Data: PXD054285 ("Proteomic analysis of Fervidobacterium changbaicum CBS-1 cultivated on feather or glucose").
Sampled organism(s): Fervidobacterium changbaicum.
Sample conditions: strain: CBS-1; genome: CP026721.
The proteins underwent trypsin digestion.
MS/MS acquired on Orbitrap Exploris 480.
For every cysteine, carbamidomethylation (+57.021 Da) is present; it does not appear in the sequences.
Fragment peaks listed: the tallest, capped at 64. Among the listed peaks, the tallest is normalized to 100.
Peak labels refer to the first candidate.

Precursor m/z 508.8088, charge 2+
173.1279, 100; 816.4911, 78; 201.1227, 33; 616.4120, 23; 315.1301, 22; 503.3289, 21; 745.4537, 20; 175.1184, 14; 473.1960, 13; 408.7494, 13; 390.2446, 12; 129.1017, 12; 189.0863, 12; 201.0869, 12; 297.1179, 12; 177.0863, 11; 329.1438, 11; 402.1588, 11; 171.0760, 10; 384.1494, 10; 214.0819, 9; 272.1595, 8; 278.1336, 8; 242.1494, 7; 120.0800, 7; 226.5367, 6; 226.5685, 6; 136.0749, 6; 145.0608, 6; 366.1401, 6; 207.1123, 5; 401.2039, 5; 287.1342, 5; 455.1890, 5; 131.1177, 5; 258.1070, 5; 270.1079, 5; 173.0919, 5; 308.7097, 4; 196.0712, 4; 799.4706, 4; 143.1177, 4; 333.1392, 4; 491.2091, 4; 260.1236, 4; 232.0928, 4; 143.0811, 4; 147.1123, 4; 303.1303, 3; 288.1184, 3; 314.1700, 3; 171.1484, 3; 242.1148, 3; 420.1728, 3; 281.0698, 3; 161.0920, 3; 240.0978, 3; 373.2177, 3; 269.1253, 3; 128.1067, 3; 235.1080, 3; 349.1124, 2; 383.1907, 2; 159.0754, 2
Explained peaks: 173.0919 = int. AE-CO; 173.1279 = a(2); 175.1184 = y(1); 201.0869 = int. AE; 201.1227 = b(2); 272.1595 = b(3); 308.7097 = y(5)²⁺; 314.1700 = int. IAE; 373.2177 = y(3)-NH3; 383.1907 = b(4)-H2O; 390.2446 = y(3); 401.2039 = b(4); 408.7494 = y(7)²⁺; 503.3289 = y(4); 616.4120 = y(5); 745.4537 = y(6); 799.4706 = y(7)-NH3; 816.4911 = y(7)
Ranked matches:
1. SIAEILSKR: 0.99
Precursor error: +0.4 ppm
Intensity explained: 56%
Bond coverage: 6 of 8
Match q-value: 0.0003
Observed mass: 1015.603 Da
Order taken from the database: S1-I2, S7-K8